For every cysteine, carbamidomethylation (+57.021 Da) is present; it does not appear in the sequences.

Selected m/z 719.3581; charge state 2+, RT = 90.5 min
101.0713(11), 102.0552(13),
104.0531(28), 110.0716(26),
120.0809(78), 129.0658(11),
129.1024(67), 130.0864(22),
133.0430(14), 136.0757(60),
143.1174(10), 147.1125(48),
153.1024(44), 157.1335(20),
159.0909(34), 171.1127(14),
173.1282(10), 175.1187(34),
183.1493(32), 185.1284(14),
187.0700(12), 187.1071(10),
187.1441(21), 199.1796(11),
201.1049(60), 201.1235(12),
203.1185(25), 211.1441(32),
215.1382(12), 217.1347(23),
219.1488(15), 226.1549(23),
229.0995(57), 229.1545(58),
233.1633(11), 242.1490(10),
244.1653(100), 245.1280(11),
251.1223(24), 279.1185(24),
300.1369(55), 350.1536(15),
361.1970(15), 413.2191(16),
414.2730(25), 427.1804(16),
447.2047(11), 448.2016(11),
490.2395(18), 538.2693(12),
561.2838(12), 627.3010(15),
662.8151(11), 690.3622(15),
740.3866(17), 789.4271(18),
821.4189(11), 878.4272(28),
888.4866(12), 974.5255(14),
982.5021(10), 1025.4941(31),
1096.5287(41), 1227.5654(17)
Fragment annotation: 102.0552 (immonium E) | 104.0531 (immonium M) | 120.0809 (immonium F) | 129.1024 (y1-H2O) | 130.0864 (y1-NH3) | 136.0757 (immonium Y) | 147.1125 (y1) | 183.1493 (a2) | 211.1441 (b2) | 226.1549 (y2-H2O) | 244.1653 (y2) | 300.1369 (internal PMA) | 350.1536 (internal MAF) | 413.2191 (b4) | 414.2730 (y4) | 447.2047 (internal PMAF) | 662.8151 (y12^2) | 878.4272 (y8) | 1025.4941 (y9) | 1096.5287 (y10) | 1227.5654 (y11)
Likeliest peptide: IPMAFGEYDGLPK 0.99
Mods: none
Molecular formula: C67H100N14O19S
Calculated monoisotopic mass: 1436.7010 Da
Share of listed intensity explained: 47%
Cleavages seen: 8 of 12
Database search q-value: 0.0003
Observed mass: 1436.702 Da
Residues whose order the peaks leave open: G6-D9, G10-L11

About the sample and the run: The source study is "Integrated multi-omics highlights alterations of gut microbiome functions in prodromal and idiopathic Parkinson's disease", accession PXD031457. Sample details: organism: human gut metagenome; material: feces. Protease: trypsin. These spectra were measured on Q Exactive HF.